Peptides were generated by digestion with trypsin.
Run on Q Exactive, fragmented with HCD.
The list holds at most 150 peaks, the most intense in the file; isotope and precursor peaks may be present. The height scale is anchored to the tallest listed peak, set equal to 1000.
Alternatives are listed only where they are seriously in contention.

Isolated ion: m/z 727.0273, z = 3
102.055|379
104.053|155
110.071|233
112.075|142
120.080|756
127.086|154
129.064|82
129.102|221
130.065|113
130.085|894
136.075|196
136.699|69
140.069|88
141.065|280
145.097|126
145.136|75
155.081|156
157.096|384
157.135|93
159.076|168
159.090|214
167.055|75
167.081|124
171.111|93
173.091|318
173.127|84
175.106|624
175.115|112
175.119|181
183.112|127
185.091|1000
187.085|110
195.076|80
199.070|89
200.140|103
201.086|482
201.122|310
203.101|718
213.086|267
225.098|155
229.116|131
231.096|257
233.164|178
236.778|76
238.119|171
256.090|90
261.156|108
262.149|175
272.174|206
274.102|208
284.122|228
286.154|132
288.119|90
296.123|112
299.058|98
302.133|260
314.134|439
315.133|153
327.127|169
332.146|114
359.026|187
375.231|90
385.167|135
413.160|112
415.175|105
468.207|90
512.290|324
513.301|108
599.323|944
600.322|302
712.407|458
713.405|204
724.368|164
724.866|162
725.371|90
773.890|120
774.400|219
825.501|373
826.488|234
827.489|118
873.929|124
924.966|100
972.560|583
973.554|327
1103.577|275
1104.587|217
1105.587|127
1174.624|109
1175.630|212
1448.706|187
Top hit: TTETAEVGDTAMFLLSHLSR
Confidence: confident, 99%
Elemental formula: C93H151N25O33S | Theoretical neutral mass: 2178.0627 Da | Mass error: -1.2 ppm | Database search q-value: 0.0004 | Measured neutral mass: 2178.060 Da | Stretches of unproven order: A5-E6, G8-T10
Ions assigned:
y1 175.119
y2 262.149
y3 375.231
y4 512.290
y5 599.323
y6 712.407
y7 825.501
y8 972.560
y9 1103.577
y10 1174.624
y13++ 724.368
y14++ 773.890
y16++ 873.929
b2 203.101
b3 332.146
b2-H2O 185.091
b3-H2O 314.134
b4-H2O 415.175
a2 175.106
internal VG-CO 129.102
internal TA-CO 145.097
internal TA-H2O 155.081
internal VG 157.096
internal TA 173.091
internal LS-CO 173.127
internal LS-H2O 183.112
internal AE 201.086
internal LS 201.122
internal TE-H2O 213.086
internal SH 225.098
internal EV 229.116
internal TE 231.096
internal FL-CO 233.164
internal GDT-H2O 256.090
internal FL 261.156
internal GDT 274.102
internal ETA-H2O 284.122
internal DTA 288.119
internal ETA 302.133
imm(E) 102.055
imm(M) 104.053
imm(H) 110.071
imm(F) 120.080
y5 M+1 600.322
y6 M+1 713.405
y13++ M+1 724.866
y13++ M+2 725.371
y9 M+1 1104.587
y9 M+2 1105.587